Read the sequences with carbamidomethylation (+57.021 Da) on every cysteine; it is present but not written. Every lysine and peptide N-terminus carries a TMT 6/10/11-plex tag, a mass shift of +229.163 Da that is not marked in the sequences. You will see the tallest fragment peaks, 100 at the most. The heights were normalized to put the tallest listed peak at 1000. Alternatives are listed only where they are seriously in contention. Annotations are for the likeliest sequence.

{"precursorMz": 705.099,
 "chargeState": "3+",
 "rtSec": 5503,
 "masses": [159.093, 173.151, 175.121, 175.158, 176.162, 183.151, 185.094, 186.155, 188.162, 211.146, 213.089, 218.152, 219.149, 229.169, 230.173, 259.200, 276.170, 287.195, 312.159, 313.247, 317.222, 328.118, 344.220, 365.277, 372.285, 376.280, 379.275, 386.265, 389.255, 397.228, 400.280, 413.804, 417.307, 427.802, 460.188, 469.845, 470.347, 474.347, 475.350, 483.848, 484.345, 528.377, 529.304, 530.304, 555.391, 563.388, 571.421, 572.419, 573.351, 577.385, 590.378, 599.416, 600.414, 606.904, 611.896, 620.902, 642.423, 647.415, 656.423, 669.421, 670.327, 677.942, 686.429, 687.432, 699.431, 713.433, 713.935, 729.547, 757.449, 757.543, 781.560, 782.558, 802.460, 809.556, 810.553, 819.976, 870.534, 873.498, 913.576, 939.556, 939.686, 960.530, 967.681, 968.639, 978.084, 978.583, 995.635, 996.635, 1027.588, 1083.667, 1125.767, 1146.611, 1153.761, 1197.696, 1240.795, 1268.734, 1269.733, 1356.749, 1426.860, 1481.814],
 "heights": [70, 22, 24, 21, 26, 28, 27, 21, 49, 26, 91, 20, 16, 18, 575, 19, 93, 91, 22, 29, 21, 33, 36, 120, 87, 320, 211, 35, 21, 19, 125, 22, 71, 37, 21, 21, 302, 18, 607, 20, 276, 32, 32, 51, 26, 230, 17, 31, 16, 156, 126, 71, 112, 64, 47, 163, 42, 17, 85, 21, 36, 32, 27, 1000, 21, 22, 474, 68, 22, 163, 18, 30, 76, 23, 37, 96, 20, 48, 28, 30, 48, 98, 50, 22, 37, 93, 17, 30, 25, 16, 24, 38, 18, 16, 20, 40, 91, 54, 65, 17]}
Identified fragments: 376.280 y1+ +K, 475.350 y2+ +V, 590.378 y3+ +D, 687.432 y4+ +P, 344.220 y4++, 802.460 y5+ +D, 873.498 y6+ +A, 960.530 y7+ +S, 1146.611 y8+ +W, 1356.749 y10+ +PL, 287.195 b1+ +G, 400.280 b2+ +L, 757.543 b3+ +K, 379.275 b3++, 427.802 b4++ +P, 967.681 b5+ +L, 484.345 b5++, 1153.761 b6+ +W, 577.385 b6++, 1240.795 b7+ +S, 620.902 b7++, 656.423 b8++ +A, 1426.860 b9+ +D, 713.935 b9++, 819.976 b11++ +PD, 573.351 y3-NH3+, 669.421 y4-H2O+, 611.896 b7-H2O++, 647.415 b8-H2O++, 259.200 a1+, 372.285 a2+, 729.547 a3+, 939.686 a5+, 1125.767 a6+, 699.431 precursor-NH3+++, 183.151 internal PL-CO, 185.094 internal DP-CO, 211.146 internal PL, 213.089 internal DP, 312.159 internal PDV, 328.118 internal DPD, 397.228 internal PLW, 460.188 internal WSAD, 670.327 internal PLWSAD, 159.093 imm W, 230.173 tag ion
First choice: GLKPLWSADPDVK (0.99)
Chemical formula: C90[13C]12H164N19[15N]3O25
Monoisotopic mass: 2112.2552 Da
Explained intensity: 71%
Bonds covered: 12 of 12
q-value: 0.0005
Organism: Desulfitobacterium hafniense
Precursor neutral mass: 2112.275 Da
Termini: one end was not made by the enzyme
Order not fixed by the main ion series: none

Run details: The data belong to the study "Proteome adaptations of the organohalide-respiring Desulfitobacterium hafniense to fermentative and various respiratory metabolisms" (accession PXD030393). The sample analysed here came from Desulfitobacterium hafniense DCB-2. Sample conditions: strain: DCB-2; material: cells; extract: OFF-Gel peptide fraction; fraction: 07. Enzyme: trypsin. Measured on Orbitrap Fusion Lumos (HCD).